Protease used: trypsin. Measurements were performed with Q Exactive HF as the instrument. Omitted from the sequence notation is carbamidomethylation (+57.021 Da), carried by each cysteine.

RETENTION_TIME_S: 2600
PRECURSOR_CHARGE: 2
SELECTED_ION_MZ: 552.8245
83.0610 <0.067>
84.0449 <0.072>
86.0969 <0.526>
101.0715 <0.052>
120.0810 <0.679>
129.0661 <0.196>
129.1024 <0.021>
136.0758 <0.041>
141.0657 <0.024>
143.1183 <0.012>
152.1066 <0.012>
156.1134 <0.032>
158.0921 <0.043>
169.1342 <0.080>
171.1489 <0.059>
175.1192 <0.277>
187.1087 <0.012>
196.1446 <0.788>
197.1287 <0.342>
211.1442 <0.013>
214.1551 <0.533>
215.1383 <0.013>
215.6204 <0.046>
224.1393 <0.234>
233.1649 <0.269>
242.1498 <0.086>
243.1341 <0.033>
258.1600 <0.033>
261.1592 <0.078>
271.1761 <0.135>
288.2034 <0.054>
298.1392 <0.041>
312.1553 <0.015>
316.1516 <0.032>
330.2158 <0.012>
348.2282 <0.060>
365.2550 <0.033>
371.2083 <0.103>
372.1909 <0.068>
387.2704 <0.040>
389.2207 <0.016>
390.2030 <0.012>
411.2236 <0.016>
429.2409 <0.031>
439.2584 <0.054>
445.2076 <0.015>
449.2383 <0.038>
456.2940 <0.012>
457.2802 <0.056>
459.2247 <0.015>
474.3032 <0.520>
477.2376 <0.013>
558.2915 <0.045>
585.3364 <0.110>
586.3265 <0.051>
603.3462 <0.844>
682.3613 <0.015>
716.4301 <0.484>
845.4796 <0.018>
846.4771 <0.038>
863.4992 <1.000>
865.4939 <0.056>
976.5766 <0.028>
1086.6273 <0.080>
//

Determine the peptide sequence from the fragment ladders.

Taking the precursor at m/z 552.8245 with its charge of 2+, we get a neutral mass of 1103.634 Da.

y ladder, starting at 19.018 for water plus a proton, read from the C-terminus:
y1 175.1192: +156.1014 = R
y2 288.2034: +113.0842 = L/I
y3 387.2704: +99.0670 = V
y4 474.3032: +87.0328 = S
y5 603.3462: +129.0430 = maybe E
y6 716.4301: +113.0839 = L/I
y7 863.4992: +147.0691 = F
y8 976.5766: +113.0774 = L/I
The gap from the last y ion to the whole peptide (MH+) is 128.07, which corresponds to Q

b series (read from the N-terminus; start 1.007, a proton):
b2 242.1498: +241.1425 = a gap consistent with L/I + Q
b3 389.2207: +147.0709 = F

What the steps support is QLFL<gap 129.0430>SVLR; they leave the rest open. Each L may be isoleucine.

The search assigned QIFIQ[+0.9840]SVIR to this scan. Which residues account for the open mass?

129.0430: Q[+0.9840], 129.043 by calculation
Its calculated mass is 1103.634 Da, and the precursor gives 1103.634.

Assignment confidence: 99%
Peaks accounted for: immonium Q-NH3 84.0449; immonium L/I 86.0969; a1 101.0715; immonium F 120.0810; y1-NH3 158.0921; y1 175.1192; int(SV) 187.1087; a2 214.1551; int(IQ[+0.9840]-CO) 215.1383; b2-H2O 224.1393; int(IF-CO) 233.1649; b2 242.1498; int(IQ[+0.9840]) 243.1341; int(IF) 261.1592; y2-NH3 271.1761; y2 288.2034; int(Q[+0.9840]SV-H2O) 298.1392; int(Q[+0.9840]SV) 316.1516; b3-H2O 371.2083; b3-NH3 372.1909; y3 387.2704; b3 389.2207; int(FIQ[+0.9840]) 390.2030; y4-H2O 456.2940; y4-NH3 457.2802; y4 474.3032; int(FIQ[+0.9840]S) 477.2376; y5-H2O 585.3364; y5 603.3462; y6 716.4301; y7-NH3 846.4771; y7 863.4992; y8 976.5766